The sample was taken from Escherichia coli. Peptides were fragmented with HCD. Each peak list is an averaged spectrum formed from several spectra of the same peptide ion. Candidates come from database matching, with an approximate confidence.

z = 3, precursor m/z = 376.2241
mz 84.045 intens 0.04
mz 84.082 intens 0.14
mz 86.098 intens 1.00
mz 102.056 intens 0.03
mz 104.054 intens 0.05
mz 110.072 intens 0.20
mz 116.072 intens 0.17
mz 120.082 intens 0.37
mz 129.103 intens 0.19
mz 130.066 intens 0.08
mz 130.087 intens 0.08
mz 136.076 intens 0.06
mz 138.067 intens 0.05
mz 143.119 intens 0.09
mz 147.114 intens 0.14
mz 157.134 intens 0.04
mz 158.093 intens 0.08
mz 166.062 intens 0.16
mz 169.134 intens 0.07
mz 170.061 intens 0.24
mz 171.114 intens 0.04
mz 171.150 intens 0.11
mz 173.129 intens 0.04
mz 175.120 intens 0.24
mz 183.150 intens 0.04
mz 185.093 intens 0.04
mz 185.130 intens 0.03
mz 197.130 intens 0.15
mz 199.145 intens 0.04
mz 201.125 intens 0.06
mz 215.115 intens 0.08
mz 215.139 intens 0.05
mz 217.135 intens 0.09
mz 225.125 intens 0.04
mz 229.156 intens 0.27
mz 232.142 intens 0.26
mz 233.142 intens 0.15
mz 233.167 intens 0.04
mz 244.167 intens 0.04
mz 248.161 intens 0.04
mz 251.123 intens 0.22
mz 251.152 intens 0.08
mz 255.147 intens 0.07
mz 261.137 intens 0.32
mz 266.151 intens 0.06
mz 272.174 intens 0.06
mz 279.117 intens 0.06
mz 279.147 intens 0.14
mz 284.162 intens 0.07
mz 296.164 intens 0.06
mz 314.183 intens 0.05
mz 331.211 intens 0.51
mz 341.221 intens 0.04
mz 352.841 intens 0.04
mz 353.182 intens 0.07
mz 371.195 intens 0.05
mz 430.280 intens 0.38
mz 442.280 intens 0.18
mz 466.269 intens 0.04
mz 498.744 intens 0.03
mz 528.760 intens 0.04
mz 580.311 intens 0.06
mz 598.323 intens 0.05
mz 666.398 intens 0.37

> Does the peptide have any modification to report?
No, none to report.

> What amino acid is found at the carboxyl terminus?
Arginine, R.

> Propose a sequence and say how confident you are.
SPVSIGGVVVGR
Confidence: 99%

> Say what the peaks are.
  86.098 L/I immonium
  331.211 y3
  430.280 y4
  232.142 y2
  175.120 y1
  215.115 y2-17
  158.093 y1-17
  353.182 b4-18
  284.162 b3
  266.151 b3-18
  580.311 b7-18
  371.195 b4
  598.323 b7
  314.183 y3-17
  185.093 b2
  466.269 b5-18

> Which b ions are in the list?
b2, b3, b4 and b7.

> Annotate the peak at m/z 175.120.
The peak at m/z 175.120 belongs to y1, i.e. the last residue (R), charge 1+.

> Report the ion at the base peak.
The m/z 86.098 peak is L/I immonium, meaning the immonium ion of leucine or isoleucine.